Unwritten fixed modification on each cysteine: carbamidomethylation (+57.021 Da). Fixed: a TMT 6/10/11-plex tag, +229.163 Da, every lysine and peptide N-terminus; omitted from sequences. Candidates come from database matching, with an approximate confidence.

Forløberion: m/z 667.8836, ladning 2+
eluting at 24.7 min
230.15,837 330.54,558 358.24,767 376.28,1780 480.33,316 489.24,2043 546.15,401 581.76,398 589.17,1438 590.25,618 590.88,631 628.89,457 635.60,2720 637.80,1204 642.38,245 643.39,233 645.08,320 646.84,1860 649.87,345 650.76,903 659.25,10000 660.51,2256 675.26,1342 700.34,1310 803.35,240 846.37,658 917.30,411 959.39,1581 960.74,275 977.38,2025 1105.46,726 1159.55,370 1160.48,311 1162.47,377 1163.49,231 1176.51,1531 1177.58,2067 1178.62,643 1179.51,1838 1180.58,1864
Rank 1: QMGEQRK
Reliability: high, 99%
Elemental formula: C50[13C]8H101N15[15N]2O16S
Matched intensity: 47%
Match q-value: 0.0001
Observed mass: 1333.753 Da
Order taken from the database: none
Assigned peaks:
230.15,837(?) 330.54,558(?) 358.24,767(?) 376.28,1780(y1) 480.33,316(?) 489.24,2043(b2) 546.15,401(b3) 581.76,398(?) 589.17,1438(?) 590.25,618(?) 590.88,631(?) 628.89,457(?) 635.60,2720(?) 637.80,1204(?) 642.38,245(y3-H2O) 643.39,233(?) 645.08,320(?) 646.84,1860(?) 649.87,345(?) 650.76,903(?) 659.25,10000(p-H2O++) 660.51,2256(y3) 675.26,1342(b4) 700.34,1310(?) 803.35,240(b5) 846.37,658(y5) 917.30,411(?) 959.39,1581(b6) 960.74,275(?) 977.38,2025(y6) 1105.46,726(?) 1159.55,370(?) 1160.48,311(?) 1162.47,377(?) 1163.49,231(?) 1176.51,1531(?) 1177.58,2067(?) 1178.62,643(?) 1179.51,1838(?) 1180.58,1864(?)

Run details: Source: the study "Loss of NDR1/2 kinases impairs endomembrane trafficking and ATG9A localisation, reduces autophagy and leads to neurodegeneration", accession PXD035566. Material from Mus musculus was analysed. Protease used: trypsin. Run on Orbitrap Eclipse, fragmented with CID. Fragments were measured at unit resolution, so match them within 0.5 m/z.